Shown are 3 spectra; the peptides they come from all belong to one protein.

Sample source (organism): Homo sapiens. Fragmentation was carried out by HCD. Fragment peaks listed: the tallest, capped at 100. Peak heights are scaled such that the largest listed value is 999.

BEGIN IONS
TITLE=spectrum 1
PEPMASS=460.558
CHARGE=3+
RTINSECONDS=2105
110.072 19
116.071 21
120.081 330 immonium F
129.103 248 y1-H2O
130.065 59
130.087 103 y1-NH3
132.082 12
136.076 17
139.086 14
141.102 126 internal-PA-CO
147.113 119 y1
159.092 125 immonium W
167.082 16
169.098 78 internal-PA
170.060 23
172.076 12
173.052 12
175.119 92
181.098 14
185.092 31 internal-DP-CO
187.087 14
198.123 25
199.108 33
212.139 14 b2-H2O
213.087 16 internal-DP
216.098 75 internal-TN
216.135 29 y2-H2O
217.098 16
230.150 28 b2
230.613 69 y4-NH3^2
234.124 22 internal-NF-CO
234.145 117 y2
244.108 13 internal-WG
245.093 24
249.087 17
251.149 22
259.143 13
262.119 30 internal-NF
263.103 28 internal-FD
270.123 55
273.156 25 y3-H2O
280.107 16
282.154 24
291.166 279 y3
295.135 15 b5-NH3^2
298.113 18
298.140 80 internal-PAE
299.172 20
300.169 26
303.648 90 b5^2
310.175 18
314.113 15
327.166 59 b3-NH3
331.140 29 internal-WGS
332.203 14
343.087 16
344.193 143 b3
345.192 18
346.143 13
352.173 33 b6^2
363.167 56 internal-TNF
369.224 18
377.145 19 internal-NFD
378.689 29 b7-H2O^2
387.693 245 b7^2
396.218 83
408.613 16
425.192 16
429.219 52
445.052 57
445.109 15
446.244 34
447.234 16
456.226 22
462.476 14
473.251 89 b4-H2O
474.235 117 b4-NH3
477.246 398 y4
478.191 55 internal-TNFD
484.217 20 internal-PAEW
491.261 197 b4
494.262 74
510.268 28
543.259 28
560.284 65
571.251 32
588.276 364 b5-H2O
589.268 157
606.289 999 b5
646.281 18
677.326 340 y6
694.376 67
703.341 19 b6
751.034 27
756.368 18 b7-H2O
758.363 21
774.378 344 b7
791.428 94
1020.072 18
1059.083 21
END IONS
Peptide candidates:
#1 KTNFDPAEWGSK: high, 99%

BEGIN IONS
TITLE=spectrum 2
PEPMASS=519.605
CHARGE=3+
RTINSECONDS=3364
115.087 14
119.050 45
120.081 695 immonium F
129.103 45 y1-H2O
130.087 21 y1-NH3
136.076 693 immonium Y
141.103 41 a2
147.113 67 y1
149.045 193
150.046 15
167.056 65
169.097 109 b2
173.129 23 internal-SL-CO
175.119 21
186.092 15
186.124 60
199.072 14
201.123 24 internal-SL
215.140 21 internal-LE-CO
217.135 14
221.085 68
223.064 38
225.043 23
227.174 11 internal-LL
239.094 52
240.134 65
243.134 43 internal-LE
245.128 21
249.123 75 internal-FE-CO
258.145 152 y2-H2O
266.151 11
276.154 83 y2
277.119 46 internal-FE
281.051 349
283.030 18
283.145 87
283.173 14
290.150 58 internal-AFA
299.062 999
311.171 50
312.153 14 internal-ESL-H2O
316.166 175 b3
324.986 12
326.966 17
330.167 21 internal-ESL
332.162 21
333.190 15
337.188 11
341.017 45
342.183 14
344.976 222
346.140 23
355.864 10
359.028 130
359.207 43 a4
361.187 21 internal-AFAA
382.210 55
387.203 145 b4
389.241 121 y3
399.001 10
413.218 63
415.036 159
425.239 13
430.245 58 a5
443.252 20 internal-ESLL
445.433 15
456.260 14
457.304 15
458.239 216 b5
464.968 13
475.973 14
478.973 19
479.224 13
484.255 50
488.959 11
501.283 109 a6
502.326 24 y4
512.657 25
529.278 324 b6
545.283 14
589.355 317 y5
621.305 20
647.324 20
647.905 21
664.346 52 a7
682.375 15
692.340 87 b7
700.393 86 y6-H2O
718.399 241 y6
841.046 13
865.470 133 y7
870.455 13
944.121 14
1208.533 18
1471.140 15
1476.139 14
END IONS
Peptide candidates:
#1 PAFAAAYFESLLEK: high, 99%

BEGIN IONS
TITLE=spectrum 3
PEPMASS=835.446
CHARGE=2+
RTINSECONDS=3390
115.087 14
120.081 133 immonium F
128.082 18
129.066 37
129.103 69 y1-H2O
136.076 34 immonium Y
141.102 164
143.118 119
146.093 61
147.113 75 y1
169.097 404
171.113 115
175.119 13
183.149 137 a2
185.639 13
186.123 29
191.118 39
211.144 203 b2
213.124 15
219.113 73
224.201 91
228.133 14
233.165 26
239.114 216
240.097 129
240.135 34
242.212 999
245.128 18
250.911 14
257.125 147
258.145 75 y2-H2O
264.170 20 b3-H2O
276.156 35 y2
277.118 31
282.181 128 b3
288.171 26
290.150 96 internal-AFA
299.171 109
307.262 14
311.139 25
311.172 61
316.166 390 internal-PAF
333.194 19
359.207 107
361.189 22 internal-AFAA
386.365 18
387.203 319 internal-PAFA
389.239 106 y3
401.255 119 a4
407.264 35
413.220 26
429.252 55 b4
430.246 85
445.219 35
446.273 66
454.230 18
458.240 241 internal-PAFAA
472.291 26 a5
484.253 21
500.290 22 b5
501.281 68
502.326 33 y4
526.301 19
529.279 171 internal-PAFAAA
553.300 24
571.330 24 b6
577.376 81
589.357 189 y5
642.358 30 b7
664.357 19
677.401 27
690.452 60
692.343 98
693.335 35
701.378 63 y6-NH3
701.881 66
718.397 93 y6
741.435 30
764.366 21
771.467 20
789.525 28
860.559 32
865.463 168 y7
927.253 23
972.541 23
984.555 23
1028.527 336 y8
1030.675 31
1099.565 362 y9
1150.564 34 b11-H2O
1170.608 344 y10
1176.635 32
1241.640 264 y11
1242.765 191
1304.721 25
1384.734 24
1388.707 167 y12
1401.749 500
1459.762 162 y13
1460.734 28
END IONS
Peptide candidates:
#1 IPAFAAAYFESLLEK: high, 99%

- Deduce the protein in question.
  Sperm surface protein Sp17 (SPA17, Q15506).

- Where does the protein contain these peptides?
  IPAFAAAYFESLLEK (35-49), PAFAAAYFESLLEK (36-49), KTNFDPAEWGSK (52-63).

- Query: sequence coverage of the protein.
  Residues covered: 27; residues in the protein: 151; coverage: 18%.